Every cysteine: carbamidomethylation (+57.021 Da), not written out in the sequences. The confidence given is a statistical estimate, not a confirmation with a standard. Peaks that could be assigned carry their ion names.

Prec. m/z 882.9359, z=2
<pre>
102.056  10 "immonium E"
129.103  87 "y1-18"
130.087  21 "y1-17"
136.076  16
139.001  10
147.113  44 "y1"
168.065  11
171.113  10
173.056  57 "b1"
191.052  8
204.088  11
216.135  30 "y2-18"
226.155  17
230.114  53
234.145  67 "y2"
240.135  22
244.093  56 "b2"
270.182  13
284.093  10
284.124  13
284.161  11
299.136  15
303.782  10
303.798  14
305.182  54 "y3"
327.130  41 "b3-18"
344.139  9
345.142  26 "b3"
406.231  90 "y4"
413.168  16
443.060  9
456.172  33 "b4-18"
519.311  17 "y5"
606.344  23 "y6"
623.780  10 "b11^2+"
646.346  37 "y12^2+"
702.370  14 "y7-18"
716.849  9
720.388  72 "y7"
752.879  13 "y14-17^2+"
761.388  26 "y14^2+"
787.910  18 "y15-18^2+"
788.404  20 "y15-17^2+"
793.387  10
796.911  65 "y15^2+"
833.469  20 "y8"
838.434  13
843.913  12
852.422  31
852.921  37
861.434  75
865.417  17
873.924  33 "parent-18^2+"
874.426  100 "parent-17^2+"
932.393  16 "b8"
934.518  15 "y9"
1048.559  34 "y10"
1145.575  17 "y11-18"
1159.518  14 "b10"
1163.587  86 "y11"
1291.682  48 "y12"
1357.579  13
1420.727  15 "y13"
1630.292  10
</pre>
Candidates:
1. (carb)-EATEKDNTINSLTASK (confidence 90%)
Mods: carbamylation on the N-terminus | Formula: C71H121N21O31 | Calculated monoisotopic mass: 1763.8537 Da | Mass error: +2.0 ppm | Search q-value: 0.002 | Protein match: Major antigen-like (LOC116302485, A0A6P8ILG1) | Stretches of unproven order: none

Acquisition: The sample material stems from Actinia fragacea. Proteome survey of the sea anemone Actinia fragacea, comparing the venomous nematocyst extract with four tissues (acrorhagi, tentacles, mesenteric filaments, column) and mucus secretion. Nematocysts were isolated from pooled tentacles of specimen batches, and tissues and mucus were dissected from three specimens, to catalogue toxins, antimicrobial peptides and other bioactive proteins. Recorded for this sample: extract: SDT buffer protein extract, trypsin digest. The digest was prepared with trypsin. Data were collected with HCD fragmentation on Q Exactive HF.